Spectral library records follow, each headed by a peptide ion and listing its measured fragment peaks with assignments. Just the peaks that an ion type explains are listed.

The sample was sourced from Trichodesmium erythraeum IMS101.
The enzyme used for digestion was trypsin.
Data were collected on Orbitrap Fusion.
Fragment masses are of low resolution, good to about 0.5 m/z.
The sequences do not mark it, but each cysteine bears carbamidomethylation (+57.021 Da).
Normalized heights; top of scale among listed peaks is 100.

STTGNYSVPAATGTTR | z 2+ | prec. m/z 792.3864
774.41(100) y8
775.37(32) y8 isotope
960.50(31) y10
873.51(13) y9
1123.55(12) y11
757.40(6) y8-NH3
1124.55(6) y11 isotope
1294.66(5) y13
444.17(4) b5-NH3
874.43(4) y9 isotope
1237.60(4) y12
589.26(4) y6-NH3
535.29(3) y5
756.41(3) y8-H2O
434.24(3) y4
588.25(3) y6-H2O
677.32(3) y7
175.16(3) y1
1295.64(2) y13 isotope
624.22(2) b6
272.10(2) b3-H2O
758.38(2) y8-NH3 isotope
1238.63(2) y12 isotope
136.11(1) imm(Y)
Assignment confidence: 99%

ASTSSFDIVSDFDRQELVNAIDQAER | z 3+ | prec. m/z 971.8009
1053.42(100) y18++
503.18(89) y4
1003.87(87) y17++
1167.45(85) y20++
1109.92(81) y19++
771.81(61) y13++
902.86(61) y15++
1240.96(60) y21++
1110.42(53) b11
1284.48(53) y22++
1327.99(36) y23++
916.38(36) y8
1015.44(27) y9
175.07(25) y1
731.28(24) y6
618.20(22) y5
504.16(21) y4 isotope
1128.54(20) y10
802.32(18) y7
242.09(18) b3-H2O
960.39(16) y16++
329.10(16) b4-H2O
1378.54(15) y24++
1129.49(14) y10 isotope
1016.44(14) y9 isotope
486.21(13) y4-NH3
485.17(13) y4-H2O
159.06(11) b2
732.29(11) y6 isotope
Assignment confidence: 99%

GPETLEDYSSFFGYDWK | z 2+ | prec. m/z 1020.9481
333.09(100) y2
284.05(67) b3
668.19(60) y5
815.24(51) y6
448.13(48) y3
367.11(40) b4-H2O
154.97(40) b2
1136.35(35) y9
611.18(31) y4
470.19(31) a5
669.17(29) y5 isotope
1137.40(28) y9 isotope
385.13(28) b4
1049.41(26) y8
159.07(26) imm(W)
1299.46(23) y10
1300.44(22) y10 isotope
962.28(20) y7
449.18(19) y3 isotope
1050.32(18) y8 isotope
480.17(18) b5-H2O
1415.50(16) y11 isotope
256.07(16) a3
1414.47(15) y11
963.30(14) y7 isotope
316.09(14) y2-NH3
368.10(14) b4-H2O isotope
1544.56(14) y12 isotope
612.20(14) y4 isotope
147.00(14) y1
357.11(13) a4
1543.49(12) y12
266.08(12) b3-H2O
609.22(12) b6-H2O
498.12(11) b5
Assignment confidence: 99%

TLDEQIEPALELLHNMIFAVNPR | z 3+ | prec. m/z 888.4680
1198.51(100) y10
187.09(84) a2
918.39(55) y16++
1061.50(44) y9
1311.62(42) y11
1062.50(37) y9 isotope
816.37(37) y7
703.31(33) y6
1424.64(31) y12
947.34(30) y8
330.03(27) b3
777.21(27) y13++
215.07(25) b2
1425.65(25) y12 isotope
441.05(25) b4-H2O
834.38(25) y14++
556.18(24) y5
713.35(24) y12++
459.13(22) b4
599.82(21) y10++
1312.57(19) y11 isotope
973.89(19) y17-NH3++ or y17-H2O++
1666.81(19) y14
272.14(18) y2
869.76(17) y15++
704.32(17) y6 isotope
386.18(16) y3
Assignment confidence: 99%

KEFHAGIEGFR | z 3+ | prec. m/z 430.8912
749.26(100) y7
678.30(71) y6
175.02(68) y1
508.16(54) y4
542.20(41) b4
379.07(40) y3
750.29(39) y7 isotope
444.15(36) y8++
621.15(34) y5
258.07(34) b2
886.40(24) y8
190.02(22) y3++
405.11(21) b3
336.08(20) b6++
509.12(19) y4 isotope
679.33(19) y6 isotope
Assignment confidence: 99%